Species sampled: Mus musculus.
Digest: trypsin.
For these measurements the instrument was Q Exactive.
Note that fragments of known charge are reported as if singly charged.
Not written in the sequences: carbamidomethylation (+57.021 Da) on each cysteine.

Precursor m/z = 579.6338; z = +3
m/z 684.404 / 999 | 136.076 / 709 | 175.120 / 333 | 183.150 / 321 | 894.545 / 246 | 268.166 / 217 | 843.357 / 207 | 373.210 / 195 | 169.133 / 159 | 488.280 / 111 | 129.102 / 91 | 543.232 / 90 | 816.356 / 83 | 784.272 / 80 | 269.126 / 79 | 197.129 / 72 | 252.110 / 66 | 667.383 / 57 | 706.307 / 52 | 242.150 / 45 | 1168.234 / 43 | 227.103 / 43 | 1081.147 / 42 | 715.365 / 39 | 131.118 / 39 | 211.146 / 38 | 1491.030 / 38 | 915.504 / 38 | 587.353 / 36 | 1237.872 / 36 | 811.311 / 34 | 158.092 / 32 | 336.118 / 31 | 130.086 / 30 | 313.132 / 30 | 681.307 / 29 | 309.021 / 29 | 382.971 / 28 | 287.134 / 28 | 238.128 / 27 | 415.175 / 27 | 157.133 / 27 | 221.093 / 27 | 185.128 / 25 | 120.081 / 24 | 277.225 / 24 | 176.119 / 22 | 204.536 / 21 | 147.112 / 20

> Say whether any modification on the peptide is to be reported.
No, there is none to report.

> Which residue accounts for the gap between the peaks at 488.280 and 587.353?
Gap 99.073: valine (V), residue mass 99.068.

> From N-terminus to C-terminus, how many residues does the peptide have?
15 amino acid residues.

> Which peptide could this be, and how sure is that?
YGAHNYHPLPVALER
ID confidence: 99%
Runners-up: none close

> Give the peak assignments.
- imm. Y, 136.076
- AL-28 internal, 157.133
- y1-17, 158.092
- PV-28 internal, 169.133
- y1, 175.120
- PL-28 internal, 183.150
- AL internal, 185.128
- PV internal, 197.129
- PL internal, 211.146
- b2, 221.093
- HN internal, 252.110
- PVA internal, 268.166
- y2-17, 287.134
- HNY internal, 415.175
- y4, 488.280
- b5, 543.232
- y5, 587.353
- y6-17, 667.383
- y6, 684.404
- b7, 843.357
- y8, 894.545

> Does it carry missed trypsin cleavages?
None were missed.

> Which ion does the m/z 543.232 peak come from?
That peak, m/z 543.232, is b5: the first 5 residues (YGAHN), charge 1+.

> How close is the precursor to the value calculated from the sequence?
Calc. m/z 579.6338, error +0.1 ppm.

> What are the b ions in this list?
b2, b5 and b7.